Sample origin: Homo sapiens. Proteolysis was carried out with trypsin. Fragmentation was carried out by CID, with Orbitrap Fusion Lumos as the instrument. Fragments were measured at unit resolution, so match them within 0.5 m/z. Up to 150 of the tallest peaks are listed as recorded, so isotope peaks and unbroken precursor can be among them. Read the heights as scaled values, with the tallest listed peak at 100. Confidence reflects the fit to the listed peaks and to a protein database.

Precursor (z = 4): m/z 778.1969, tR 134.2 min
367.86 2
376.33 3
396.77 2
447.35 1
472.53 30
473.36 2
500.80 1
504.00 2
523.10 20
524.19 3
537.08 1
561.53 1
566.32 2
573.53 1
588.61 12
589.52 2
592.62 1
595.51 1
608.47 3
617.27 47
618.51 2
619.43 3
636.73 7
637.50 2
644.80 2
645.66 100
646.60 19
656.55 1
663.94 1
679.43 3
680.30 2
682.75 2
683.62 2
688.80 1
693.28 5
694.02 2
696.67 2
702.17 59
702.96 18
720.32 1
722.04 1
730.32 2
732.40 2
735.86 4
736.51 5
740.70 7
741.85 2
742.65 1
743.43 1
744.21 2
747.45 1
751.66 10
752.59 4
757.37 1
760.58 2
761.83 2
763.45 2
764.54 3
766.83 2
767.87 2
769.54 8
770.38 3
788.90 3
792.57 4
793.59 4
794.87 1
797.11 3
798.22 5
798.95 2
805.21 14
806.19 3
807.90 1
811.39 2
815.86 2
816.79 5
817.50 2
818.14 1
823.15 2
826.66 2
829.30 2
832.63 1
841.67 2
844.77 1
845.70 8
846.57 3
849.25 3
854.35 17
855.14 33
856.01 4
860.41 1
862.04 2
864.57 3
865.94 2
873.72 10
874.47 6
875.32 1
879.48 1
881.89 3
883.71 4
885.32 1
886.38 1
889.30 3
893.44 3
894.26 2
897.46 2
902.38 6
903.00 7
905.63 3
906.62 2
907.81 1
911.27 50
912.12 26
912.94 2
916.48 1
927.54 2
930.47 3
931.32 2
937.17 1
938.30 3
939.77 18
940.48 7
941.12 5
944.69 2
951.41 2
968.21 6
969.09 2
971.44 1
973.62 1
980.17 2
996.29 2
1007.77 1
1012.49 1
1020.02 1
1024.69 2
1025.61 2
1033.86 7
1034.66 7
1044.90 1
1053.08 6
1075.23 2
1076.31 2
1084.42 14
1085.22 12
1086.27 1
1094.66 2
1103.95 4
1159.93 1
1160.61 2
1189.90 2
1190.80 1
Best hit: RPNVVLLLTDDQDEVLGGMTPLK[+229.1629]K[+229.1629] [near certain]
Modifications: a TMT 6/10/11-plex tag on K23 and a TMT 6/10/11-plex tag on K24; Elemental formula: C132[13C]8H239N33[15N]2O41S; Calculated mass: 3108.7623 Da; Precursor mass error: -1.2 ppm; Share of listed intensity explained: 49%; Species: Homo sapiens; Precursor neutral mass: 3108.758 Da; Order not fixed by the main ion series: R1-L6, T9-Q12, D13-E14, P21-K23
Peaks accounted for: 376.33 (y1) | 472.53 (y4^2) | 523.10 (y5^2) | 588.61 (y6^2) | 617.27 (y7^2) | 645.66 (y8^2) | 679.43 (b6) | 702.17 (y15^3 or y9^2) | 751.66 (y10^2) | 792.57 (b7) | 805.21 (b14^2) | 854.35 (b15^2) | 873.72 (y12^2) | 905.63 (b8) | 906.62 (b8 13C) | 911.27 (b16^2) | 939.77 (b17^2) | 1084.42 (b20^2)